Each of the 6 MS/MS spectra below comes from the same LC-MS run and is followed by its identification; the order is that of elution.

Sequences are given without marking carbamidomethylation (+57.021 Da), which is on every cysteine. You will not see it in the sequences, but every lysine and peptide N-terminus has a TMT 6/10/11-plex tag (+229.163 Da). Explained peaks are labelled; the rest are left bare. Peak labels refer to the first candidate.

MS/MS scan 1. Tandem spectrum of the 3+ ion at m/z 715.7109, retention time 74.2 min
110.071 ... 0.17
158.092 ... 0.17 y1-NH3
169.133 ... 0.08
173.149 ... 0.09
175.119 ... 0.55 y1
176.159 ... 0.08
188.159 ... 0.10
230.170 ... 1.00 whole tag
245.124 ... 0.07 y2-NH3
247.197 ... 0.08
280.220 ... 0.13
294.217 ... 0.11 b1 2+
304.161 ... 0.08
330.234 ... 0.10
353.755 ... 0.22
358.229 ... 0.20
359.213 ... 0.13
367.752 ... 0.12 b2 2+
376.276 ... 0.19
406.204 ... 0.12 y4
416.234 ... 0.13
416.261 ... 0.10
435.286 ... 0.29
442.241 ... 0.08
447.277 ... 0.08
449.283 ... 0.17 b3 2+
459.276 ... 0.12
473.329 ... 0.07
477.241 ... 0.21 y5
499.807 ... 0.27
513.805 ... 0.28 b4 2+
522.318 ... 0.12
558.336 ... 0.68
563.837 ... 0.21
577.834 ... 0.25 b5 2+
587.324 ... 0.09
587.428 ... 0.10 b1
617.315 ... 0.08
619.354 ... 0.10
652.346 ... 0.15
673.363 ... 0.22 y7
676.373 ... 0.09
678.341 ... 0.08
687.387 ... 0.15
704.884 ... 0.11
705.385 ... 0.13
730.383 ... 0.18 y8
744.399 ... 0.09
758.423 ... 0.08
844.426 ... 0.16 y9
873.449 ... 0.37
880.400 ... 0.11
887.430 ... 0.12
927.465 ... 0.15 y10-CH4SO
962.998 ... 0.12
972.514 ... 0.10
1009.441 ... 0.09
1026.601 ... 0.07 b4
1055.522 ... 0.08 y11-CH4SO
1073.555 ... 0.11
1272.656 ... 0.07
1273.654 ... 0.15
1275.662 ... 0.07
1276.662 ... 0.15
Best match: KFYEQM(ox)NGPVAGSSR
Certainty: secure
Calculated mass: 2144.1090 Da
Intensity explained: 38%
Precursor neutral mass: 2144.111 Da

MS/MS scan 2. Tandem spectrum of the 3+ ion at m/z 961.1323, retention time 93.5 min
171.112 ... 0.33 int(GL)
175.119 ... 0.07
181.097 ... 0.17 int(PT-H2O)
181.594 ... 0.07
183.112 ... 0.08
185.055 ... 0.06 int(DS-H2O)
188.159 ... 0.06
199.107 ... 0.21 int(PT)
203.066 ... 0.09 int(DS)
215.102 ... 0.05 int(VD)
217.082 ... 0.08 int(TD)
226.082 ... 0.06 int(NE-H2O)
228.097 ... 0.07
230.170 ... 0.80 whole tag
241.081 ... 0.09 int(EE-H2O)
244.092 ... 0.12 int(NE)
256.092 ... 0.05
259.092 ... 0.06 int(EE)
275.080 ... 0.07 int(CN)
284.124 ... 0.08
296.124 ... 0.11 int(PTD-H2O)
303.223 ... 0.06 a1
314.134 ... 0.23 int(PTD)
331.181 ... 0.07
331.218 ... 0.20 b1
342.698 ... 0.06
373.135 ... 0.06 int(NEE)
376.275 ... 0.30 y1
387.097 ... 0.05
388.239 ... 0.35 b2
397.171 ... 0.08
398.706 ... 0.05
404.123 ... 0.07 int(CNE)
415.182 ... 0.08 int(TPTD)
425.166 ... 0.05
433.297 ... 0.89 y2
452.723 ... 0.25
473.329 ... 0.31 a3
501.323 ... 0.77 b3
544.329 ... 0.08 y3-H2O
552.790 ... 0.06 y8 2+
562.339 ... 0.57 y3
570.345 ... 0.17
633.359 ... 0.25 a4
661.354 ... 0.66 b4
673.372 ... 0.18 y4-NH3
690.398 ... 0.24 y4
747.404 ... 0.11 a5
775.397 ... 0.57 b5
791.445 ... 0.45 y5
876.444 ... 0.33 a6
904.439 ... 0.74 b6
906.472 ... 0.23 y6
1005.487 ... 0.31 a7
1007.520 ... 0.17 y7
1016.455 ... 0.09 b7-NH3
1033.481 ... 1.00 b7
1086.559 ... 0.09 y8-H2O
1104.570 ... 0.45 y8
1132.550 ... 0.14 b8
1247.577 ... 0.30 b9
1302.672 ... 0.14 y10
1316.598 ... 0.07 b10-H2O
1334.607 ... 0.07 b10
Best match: TGLCNEEVDSASSPTPTDTQEGK
Certainty: secure
Calculated mass: 2880.3701 Da
Intensity explained: 91%
Precursor neutral mass: 2880.375 Da

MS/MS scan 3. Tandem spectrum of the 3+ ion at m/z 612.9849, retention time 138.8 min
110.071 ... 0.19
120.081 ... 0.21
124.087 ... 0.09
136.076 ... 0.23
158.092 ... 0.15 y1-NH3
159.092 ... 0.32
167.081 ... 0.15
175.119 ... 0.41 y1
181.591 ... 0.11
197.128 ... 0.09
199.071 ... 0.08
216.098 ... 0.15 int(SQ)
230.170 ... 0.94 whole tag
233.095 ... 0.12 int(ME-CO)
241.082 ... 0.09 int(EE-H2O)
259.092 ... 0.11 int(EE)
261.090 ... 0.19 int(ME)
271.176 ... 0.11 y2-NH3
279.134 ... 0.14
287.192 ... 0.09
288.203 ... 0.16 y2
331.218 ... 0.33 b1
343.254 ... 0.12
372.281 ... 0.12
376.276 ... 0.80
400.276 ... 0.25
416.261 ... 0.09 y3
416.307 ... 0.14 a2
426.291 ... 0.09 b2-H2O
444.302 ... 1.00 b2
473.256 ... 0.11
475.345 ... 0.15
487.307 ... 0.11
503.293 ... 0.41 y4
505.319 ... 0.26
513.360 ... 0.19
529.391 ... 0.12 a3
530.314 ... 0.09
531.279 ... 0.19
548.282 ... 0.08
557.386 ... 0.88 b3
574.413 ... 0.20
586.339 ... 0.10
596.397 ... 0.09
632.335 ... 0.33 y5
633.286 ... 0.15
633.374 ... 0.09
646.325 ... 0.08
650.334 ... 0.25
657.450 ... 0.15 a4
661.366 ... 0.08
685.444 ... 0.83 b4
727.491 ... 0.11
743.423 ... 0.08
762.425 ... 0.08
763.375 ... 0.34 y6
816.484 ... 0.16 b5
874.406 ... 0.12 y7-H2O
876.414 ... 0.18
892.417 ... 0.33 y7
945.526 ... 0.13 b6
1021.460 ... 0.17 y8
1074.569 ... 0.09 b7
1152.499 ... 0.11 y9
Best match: TLLQMEEMESQIR
Certainty: secure
Calculated mass: 1835.9324 Da
Intensity explained: 59%
Precursor neutral mass: 1835.933 Da

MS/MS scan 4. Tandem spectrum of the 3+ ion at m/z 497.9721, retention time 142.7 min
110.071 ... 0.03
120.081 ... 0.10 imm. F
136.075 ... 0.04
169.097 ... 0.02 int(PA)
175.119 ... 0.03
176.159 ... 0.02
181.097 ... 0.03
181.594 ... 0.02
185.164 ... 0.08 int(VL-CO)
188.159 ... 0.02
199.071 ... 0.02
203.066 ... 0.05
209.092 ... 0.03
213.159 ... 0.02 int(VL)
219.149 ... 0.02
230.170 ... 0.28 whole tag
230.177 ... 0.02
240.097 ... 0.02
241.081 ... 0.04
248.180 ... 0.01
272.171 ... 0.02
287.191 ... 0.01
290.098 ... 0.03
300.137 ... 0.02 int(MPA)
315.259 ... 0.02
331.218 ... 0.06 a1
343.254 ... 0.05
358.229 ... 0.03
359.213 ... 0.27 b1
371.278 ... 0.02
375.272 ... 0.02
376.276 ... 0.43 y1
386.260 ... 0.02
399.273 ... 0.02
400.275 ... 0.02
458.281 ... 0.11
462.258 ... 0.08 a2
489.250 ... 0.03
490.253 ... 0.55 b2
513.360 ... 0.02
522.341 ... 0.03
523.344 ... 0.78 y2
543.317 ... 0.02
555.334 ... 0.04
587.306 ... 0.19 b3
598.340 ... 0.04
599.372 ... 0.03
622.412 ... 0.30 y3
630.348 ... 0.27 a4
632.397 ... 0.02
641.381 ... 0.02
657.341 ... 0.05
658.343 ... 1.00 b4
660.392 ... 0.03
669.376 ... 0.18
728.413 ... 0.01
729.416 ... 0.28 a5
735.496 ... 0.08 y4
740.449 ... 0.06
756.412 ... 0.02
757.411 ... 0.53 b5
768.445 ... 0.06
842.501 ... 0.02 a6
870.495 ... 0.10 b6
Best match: EMPAVLVFK
Certainty: secure
Calculated mass: 1490.8937 Da
Intensity explained: 79%
Precursor neutral mass: 1490.894 Da

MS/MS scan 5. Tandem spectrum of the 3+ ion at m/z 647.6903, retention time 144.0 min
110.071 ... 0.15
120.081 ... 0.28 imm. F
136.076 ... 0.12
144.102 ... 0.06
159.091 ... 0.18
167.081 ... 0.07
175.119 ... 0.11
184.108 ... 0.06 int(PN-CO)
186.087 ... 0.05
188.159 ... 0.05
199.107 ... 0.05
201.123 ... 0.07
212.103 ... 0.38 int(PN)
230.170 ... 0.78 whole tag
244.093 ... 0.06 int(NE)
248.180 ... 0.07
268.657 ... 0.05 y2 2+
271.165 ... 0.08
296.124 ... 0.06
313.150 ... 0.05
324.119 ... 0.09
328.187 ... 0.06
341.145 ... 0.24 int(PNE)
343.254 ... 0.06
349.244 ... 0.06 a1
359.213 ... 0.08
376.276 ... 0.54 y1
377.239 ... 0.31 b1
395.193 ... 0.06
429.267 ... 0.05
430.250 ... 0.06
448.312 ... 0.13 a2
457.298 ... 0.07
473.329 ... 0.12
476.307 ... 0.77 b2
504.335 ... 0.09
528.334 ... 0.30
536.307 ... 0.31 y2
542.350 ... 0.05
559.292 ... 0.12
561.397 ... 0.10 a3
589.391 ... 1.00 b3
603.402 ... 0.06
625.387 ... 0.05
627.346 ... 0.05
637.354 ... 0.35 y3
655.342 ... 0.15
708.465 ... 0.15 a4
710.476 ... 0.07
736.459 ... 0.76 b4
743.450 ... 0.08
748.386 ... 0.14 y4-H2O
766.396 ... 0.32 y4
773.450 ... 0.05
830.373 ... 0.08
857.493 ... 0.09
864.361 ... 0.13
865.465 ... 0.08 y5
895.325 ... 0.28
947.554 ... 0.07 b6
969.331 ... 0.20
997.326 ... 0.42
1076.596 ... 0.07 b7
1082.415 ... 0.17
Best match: FVIFPNEVETCK
Certainty: secure
Calculated mass: 1940.0483 Da
Intensity explained: 62%
Precursor neutral mass: 1940.049 Da

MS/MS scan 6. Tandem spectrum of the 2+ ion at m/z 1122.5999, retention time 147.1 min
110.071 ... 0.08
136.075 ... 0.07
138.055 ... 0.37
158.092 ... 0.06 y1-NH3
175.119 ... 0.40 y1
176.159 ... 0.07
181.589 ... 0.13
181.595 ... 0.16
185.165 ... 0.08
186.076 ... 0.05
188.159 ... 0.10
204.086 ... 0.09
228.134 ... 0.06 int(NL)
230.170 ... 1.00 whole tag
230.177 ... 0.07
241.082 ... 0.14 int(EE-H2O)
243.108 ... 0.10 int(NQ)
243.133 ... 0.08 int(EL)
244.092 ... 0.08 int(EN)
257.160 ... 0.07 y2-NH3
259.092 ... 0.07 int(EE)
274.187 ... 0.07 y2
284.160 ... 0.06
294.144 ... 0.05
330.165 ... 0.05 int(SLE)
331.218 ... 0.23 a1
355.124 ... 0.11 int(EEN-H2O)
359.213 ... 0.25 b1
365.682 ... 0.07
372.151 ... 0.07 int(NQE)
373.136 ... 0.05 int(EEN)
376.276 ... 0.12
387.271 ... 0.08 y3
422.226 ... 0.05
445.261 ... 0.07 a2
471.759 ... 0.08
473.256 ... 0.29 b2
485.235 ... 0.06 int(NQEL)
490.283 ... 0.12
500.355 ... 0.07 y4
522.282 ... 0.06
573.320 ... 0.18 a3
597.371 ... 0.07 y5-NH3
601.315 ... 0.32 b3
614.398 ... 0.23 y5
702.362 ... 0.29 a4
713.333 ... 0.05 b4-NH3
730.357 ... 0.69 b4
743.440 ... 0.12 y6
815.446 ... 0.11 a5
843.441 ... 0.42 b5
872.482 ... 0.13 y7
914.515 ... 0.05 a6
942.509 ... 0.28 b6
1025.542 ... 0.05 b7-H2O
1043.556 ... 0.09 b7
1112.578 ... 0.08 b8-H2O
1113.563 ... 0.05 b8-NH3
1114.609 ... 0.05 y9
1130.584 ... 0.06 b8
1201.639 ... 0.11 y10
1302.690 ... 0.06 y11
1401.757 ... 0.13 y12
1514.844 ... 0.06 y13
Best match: ENQELVTSLEEENLLVR
Certainty: secure
Calculated mass: 2243.1848 Da
Intensity explained: 79%
Precursor neutral mass: 2243.185 Da

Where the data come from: This one is from Sus scrofa domesticus. Lung proteins extracted by boiling in SDS/NP-40 lysis buffer, BCA and in-gel quantitation, TMT 11-plex labelling, peptide fractionation, Orbitrap LC-MS with MS2, SPS-MS3 or RTS-MS3 acquisition. Experimental condition: material: lung tissue; tmt mix: control and hydrogen sulfide inhalation lung samples; fraction: fraction 4. Cleaved with trypsin. Setup: Orbitrap Fusion Lumos, HCD.